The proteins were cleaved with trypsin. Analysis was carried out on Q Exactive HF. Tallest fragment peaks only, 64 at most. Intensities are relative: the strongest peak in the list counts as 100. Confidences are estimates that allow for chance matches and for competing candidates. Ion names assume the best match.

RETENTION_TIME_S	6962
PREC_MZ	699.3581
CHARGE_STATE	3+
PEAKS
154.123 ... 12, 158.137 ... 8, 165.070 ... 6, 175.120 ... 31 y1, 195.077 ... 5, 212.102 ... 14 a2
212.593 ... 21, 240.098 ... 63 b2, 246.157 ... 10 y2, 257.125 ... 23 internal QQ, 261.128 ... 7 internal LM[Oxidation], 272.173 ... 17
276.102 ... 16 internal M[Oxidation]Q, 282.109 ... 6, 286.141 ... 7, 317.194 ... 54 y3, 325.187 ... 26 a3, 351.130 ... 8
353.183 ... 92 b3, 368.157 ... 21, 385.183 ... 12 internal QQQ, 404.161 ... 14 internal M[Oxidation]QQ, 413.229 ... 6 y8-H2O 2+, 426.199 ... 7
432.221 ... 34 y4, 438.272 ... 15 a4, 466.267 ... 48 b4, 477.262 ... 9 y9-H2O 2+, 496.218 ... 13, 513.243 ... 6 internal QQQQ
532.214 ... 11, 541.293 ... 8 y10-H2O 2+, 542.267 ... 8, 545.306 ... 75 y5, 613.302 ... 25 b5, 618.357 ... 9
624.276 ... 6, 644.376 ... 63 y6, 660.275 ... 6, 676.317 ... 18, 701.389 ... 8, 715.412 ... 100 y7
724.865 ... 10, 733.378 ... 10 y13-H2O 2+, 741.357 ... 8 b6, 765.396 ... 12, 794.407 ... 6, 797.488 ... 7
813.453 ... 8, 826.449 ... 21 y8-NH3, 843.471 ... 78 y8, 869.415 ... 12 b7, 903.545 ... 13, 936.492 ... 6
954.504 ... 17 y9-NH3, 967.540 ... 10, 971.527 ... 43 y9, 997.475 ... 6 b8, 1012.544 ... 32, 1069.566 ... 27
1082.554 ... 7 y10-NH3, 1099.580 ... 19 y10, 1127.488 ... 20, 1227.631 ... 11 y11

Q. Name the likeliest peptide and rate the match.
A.
1. [Gln->pyro-Glu]-QQLLM[Oxidation]QQQQQQAVLDAAR (confidence 99%)

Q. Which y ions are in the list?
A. y1, y2, y3, y4, y5, y6, y7, y8, y9, y10 and y11.

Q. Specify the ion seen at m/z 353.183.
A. Peak m/z 353.183 -> b3: the first 3 residues (QQL), charge 1+.